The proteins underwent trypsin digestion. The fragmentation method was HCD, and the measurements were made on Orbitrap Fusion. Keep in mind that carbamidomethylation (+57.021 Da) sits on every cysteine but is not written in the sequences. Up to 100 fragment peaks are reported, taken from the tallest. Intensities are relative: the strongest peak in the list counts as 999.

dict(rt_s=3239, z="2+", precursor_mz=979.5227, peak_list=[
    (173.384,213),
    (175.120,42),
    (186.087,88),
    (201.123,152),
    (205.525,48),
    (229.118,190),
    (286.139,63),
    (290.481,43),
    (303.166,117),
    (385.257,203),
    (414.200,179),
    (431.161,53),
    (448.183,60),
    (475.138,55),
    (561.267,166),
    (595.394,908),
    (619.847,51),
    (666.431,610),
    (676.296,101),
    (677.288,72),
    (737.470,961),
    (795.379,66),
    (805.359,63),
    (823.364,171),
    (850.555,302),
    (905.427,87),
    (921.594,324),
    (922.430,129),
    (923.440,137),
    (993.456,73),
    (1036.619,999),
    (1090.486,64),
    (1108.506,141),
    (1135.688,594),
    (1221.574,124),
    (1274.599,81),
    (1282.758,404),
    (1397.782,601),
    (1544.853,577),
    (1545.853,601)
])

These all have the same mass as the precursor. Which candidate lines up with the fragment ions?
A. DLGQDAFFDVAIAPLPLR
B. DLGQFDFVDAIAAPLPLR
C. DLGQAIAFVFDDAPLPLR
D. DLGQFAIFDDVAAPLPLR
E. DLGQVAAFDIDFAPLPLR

B = DLGQFDFVDAIAAPLPLR.

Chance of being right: 0.99
Peak assignments:
y1: 175.120
y3: 385.257
y5: 595.394
y6: 666.431
y7: 737.470
y8: 850.555
y9: 921.594
y10: 1036.619
y11: 1135.688
y12: 1282.758
y13: 1397.782
y14: 1544.853
b2: 229.118
b3: 286.139
b4: 414.200
b5: 561.267
b6: 676.296
b7: 823.364
b8: 922.430
b10: 1108.506
b11: 1221.574
b7-H2O: 805.359
b10-H2O: 1090.486
b12-H2O: 1274.599
a2: 201.123
int(GQ): 186.087
int(GQFD): 448.183
b8 iso1: 923.440
y14 iso1: 1545.853